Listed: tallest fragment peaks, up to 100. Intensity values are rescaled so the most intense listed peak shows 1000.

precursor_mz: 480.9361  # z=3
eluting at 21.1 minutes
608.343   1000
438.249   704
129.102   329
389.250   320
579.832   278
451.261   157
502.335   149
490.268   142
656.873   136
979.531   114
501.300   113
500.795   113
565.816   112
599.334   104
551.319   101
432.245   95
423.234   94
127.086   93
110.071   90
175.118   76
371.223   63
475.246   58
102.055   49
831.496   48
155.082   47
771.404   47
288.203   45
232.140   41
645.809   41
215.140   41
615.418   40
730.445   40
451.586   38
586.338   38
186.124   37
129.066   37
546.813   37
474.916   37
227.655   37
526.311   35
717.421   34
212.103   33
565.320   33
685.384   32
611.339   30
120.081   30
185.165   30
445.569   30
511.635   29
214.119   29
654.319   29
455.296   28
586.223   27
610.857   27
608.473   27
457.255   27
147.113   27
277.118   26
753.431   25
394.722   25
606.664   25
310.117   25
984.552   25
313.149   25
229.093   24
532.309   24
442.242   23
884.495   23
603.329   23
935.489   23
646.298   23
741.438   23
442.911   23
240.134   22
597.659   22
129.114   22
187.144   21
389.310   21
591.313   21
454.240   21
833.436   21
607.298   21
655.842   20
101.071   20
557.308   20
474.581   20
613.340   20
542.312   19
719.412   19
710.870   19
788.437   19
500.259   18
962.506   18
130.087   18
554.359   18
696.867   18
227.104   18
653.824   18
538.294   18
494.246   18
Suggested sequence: AGPGGTVIGTLREGR
Probability correct: 99%
Mods: none
Calculated mass: 1439.7845 Da
Precursor error: +1.4 ppm
Protein match: Phosphoribosylformylglycinamidine cyclo-ligase (Amuc_0457, B2UNI3)
Residues: 310-324
Organism: Akkermansia muciniphila
Observed mass: 1439.786 Da
Order taken from the database: G9-E13
Fragment matches: y12++ = 608.343; y13+++ = 438.249; y11++ = 579.832; y8++ = 451.261; y13++ = 656.873; y9++ M+1 = 501.300; y9++ = 500.795; y12-H2O++ = 599.334; y10++ = 551.319; y1 = 175.118; immonium E = 102.055; y7-NH3 = 771.404; y2 = 232.140; b2 = 129.066; internal GPG = 212.103; y14++ = 685.384; y14+++ = 457.255; y7++ = 394.722; internal PGGT = 313.149; y8-NH3 = 884.495; immonium R = 129.114; a2 = 101.071; y5-NH3 = 613.340; y10-H2O++ = 542.312; y7 = 788.437; y4-NH3 = 500.259
Likely co-fragmented peptide: NNEKSKDFKTDILTIR [z=4] - b2 = 229.093; y2 = 288.203; y3 = 389.250; y4 = 502.335; y5 = 615.418; y6 = 730.445; y7 = 831.496

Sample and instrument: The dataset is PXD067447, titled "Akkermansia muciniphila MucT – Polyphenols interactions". This sample is of Akkermansia muciniphila ATCC BAA-835 origin. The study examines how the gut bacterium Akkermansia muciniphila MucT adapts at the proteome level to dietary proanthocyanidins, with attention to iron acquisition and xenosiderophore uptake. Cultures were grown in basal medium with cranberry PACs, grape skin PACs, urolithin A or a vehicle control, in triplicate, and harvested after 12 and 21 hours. Recorded for this sample: strain: MucT (ATCC BAA-835); material: cells; medium: basal medium; treatment: vehicle control; time: 21 h. Digested with trypsin. The instrument was Orbitrap Exploris 480, and the fragmentation method was HCD.